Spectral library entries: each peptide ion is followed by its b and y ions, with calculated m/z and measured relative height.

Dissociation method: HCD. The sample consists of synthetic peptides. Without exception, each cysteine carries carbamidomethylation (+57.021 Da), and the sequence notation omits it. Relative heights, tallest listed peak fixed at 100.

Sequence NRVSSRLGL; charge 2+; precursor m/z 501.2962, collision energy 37
-----
(132.102 27) = y1+
(189.123 40) = y2+
(229.130 4) = b4++
(271.151 34) = b2+
(302.207 5) = y3+
(350.696 52) = b6++
(370.220 11) = b3+
(407.238 3) = b7++
(435.749 23) = b8++
(444.275 14) = y8++
(457.252 13) = b4+
(458.309 3) = y4+
(544.284 15) = b5+
(545.341 21) = y5+
(632.373 100) = y6+
(731.441 98) = y7+
-----

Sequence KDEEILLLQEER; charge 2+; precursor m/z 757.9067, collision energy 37
-----
(175.119 53) = y1+
(244.129 38) = b2+
(304.162 52) = y2+
(373.172 16) = b3+
(433.204 13) = y3+
(502.214 17) = b4+
(561.263 30) = y4+
(615.298 17) = b5+
(674.347 62) = y5+
(728.383 11) = b6+
(787.431 76) = y6+
(841.467 6) = b7+
(900.515 100) = y7+
(954.551 2) = b8+
(1013.599 48) = y8+
(1142.642 26) = y9+
(1271.684 32) = y10+
(1386.711 42) = y11+
-----

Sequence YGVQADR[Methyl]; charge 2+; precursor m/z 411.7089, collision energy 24
-----
(189.135 11) = y1+
(221.092 50) = b2+
(252.132 5) = y4++
(301.666 23) = y5++
(304.162 8) = y2+
(320.160 13) = b3+
(330.177 1) = y6++
(375.199 46) = y3+
(448.219 4) = b4+
(503.257 100) = y4+
(602.326 32) = y5+
(659.347 82) = y6+
-----

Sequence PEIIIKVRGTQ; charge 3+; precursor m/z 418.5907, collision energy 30
-----
(147.076 36) = y1+
(227.103 73) = b2+
(340.187 100) = b3+
(344.709 10) = y6++
(401.251 18) = y7++
(453.271 60) = b4+
(457.793 23) = y8++
(461.247 17) = y4+
(514.335 26) = y9++
(554.348 7) = b10++
(560.315 72) = y5+
(566.355 7) = b5+
(578.856 30) = y10++
(688.410 63) = y6+
(694.450 4) = b6+
(801.494 37) = y7+
(914.578 14) = y8+
-----

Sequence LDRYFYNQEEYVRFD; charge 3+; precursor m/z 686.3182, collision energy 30
-----
(134.045 6) = y1+
(229.118 3) = b2+
(281.113 10) = y2+
(348.179 1) = b5++
(350.177 4) = y5++
(385.219 12) = b3+
(429.711 3) = b6++
(437.214 48) = y3+
(486.732 14) = b7++
(536.283 44) = y4+
(548.283 16) = b4+
(550.762 14) = b8++
(615.283 9) = b9++
(695.351 53) = b5+
(699.346 79) = y5+
(828.389 100) = y6+
(858.414 49) = b6+
(888.921 7) = b13++
(914.918 2) = y13++
(957.431 54) = y7+
(972.457 41) = b7+
(1085.490 10) = y8+
(1100.516 12) = b8+
(1199.533 3) = y9+
(1229.559 5) = b9+
(1358.601 3) = b10+
-----

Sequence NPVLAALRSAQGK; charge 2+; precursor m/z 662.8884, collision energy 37
-----
(147.113 29) = y1+
(204.134 15) = y2+
(212.103 31) = b2+
(311.171 57) = b3+
(332.193 10) = y3+
(490.262 10) = y5+
(507.806 8) = y10++
(557.341 6) = y11++
(605.867 8) = y12++
(646.363 13) = y6+
(759.447 17) = y7+
(830.484 39) = y8+
(901.521 94) = y9+
(1014.605 100) = y10+
(1113.674 17) = y11+
(1121.643 11) = b11+
-----

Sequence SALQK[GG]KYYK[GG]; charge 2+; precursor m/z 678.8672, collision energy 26
-----
(159.076 13) = b2+
(261.156 100) = y1+
(272.160 15) = b3+
(400.219 8) = b4+
(424.219 42) = y2+
(543.291 30) = y6++
(587.282 16) = y3+
(599.833 86) = y7++
(635.351 12) = y8++
(642.357 17) = b5+
(715.377 32) = y4+
(770.452 10) = b6+
(933.515 30) = b7+
(957.515 55) = y5+
(1085.574 27) = y6+
(1096.579 76) = b8+
(1198.658 11) = y7+
-----